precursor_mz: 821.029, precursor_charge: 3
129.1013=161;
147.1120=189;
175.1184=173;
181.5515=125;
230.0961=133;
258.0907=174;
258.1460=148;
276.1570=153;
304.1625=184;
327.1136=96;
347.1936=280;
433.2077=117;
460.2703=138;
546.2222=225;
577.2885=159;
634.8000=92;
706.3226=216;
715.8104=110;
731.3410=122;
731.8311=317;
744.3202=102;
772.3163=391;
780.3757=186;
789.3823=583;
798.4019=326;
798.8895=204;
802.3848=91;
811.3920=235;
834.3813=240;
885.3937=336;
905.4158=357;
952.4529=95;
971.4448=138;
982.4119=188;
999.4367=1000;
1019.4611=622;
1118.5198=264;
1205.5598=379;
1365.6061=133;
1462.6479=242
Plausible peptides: {"NC[+57.0215]RN[+0.9840]PELNPC[+57.0215]SVNAQC[+57.0215]IEER": "likely", "N[+0.9840]C[+57.0215]RNPELNPC[+57.0215]SVNAQC[+57.0215]IEER": "unlikely"}
The site of the modification is ambiguous.
Taxon: Homo sapiens; Observed mass: 2460.065 Da
Matched peaks, assuming the first:
129.1013=161 "?";
147.1120=189 "?";
175.1184=173 "y1";
181.5515=125 "?";
230.0961=133 "PC[+57.0215]-CO internal";
258.0907=174 "PC[+57.0215] internal";
258.1460=148 "?";
276.1570=153 "?";
304.1625=184 "y2";
327.1136=96 "?";
347.1936=280 "?";
433.2077=117 "y3";
460.2703=138 "?";
546.2222=225 "?";
577.2885=159 "?";
634.8000=92 "?";
706.3226=216 "y5";
715.8104=110 "?";
731.3410=122 "?";
731.8311=317 "y12²⁺";
744.3202=102 "?";
772.3163=391 "b6";
780.3757=186 "?";
789.3823=583 "?";
798.4019=326 "?";
798.8895=204 "?";
802.3848=91 "?";
811.3920=235 "?";
834.3813=240 "y6";
885.3937=336 "b7";
905.4158=357 "y7";
952.4529=95 "?";
971.4448=138 "a8";
982.4119=188 "b8-NH3";
999.4367=1000 "b8";
1019.4611=622 "y8";
1118.5198=264 "y9";
1205.5598=379 "y10";
1365.6061=133 "y11";
1462.6479=242 "y12"

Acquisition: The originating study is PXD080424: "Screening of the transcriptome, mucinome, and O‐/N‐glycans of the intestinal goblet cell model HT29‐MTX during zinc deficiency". The sample comes from Homo sapiens. Proteins were cut into peptides with trypsin. Note that the data were acquired on Orbitrap Eclipse with HCD fragmentation.